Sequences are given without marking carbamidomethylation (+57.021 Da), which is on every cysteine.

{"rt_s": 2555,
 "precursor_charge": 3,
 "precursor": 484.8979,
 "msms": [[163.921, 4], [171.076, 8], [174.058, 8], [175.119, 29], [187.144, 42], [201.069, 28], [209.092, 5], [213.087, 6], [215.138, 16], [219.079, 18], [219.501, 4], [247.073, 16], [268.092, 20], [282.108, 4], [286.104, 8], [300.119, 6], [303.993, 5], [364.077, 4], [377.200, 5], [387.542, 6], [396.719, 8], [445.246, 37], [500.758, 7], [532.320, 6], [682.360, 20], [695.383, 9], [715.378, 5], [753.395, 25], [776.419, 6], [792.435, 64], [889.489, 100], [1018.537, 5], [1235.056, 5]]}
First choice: M(ox)ASEELACKLER (prob. 0.90)
Mods: oxidation on M1 | Chemical formula: C58H101N17O22S2 | Monoisotopic mass: 1451.6749 Da | Matched intensity: 42% | Bond coverage: 5 of 11 | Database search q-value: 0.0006 | Protein match: EF-hand domain-containing protein D1 (EFHD1, Q9BUP0) | Neutral mass: 1451.672 Da | Residues whose order the peaks leave open: M1-A2, S3-E4, A7-E11
Fragment matches: 175.119 = y1 | 776.419 = y6 | 889.489 = y7 | 445.246 = y7(2+) | 1018.537 = y8 | 219.079 = b2 | 500.758 = y8-18(2+) | 201.069 = b2-18

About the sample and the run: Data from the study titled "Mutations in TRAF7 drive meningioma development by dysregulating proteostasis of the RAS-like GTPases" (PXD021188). Sample species: Homo sapiens. The study asks how loss of the E3 ubiquitin ligase TRAF7, mutated in meningioma, rewires the proteome of primary meningeal cells. These shotgun proteome runs likely compare TRAF7 knockdown (shTRAF7) with GFP control knockdown (shGFP), in triplicate. Sample details: material: primary meningeal cells; extract: tryptic digest, total proteome. Proteolytic enzyme: trypsin. The experiment used Q Exactive HF as its mass spectrometer.